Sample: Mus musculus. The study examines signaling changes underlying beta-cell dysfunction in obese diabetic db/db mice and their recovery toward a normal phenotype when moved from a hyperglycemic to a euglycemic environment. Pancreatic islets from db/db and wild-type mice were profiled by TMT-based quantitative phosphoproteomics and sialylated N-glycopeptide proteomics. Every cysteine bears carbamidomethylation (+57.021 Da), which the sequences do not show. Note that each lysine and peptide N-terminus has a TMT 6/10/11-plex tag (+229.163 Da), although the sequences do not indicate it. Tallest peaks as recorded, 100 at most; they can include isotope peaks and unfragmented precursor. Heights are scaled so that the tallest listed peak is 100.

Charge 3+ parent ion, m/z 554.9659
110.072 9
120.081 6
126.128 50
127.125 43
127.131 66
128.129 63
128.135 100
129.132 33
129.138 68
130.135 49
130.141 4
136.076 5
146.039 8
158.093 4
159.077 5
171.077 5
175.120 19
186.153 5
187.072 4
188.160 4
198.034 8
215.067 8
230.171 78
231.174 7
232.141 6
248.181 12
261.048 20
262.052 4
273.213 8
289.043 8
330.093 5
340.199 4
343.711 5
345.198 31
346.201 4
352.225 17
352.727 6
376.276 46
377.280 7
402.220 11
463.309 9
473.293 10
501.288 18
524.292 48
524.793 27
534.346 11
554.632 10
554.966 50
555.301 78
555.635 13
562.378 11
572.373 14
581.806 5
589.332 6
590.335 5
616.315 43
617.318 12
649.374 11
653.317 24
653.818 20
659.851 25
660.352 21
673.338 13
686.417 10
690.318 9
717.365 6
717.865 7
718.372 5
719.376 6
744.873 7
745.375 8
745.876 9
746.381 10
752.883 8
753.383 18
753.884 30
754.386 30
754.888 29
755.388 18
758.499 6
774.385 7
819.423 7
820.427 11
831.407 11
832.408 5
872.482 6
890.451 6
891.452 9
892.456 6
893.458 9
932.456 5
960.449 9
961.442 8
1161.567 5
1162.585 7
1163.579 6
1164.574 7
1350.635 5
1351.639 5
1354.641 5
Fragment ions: 376.276 y1 +K, 352.225 y4^2 +NGR, 524.292 y8^2, 581.806 y9^2 +N(+0.98), 659.851 y11^2 +GV, 345.198 b1 +N(+0.98), 402.220 b2 +G, 501.288 b3 +V, 616.315 b4 +N(+0.98), 673.338 b5 +G, 774.385 b6 +T, 831.407 b7 +G, 960.449 b8 +E, 572.373 y3-NH3, 686.417 y4-NH3, 343.711 y4-NH3^2, 872.482 y6-NH3, 473.293 a3, 746.381 a6, 932.456 a8, 554.966 precursor^3, 230.171 intact tag, 126.128 reporter, 127.125 reporter, 127.131 reporter, 128.129 reporter, 128.135 reporter, 129.132 reporter, 129.138 reporter, 130.135 reporter, 130.141 reporter, 231.174 intact tag+i, 346.201 b1+i, 352.727 y4^2+i, 377.280 y1+i, 524.793 y8^2+i, 555.301 precursor^3+i, 555.635 precursor^3+2i, 617.318 b4+i, 660.352 y11^2+i, 832.408 b7+i, 961.442 b8+i
Top candidate: N(+0.98)GVN(+0.98)GTGENGRK [0.99]
Precursor mass error: +1.2 ppm; Neutral mass: 1661.876 Da; Residues whose order the peaks leave open: N9-R11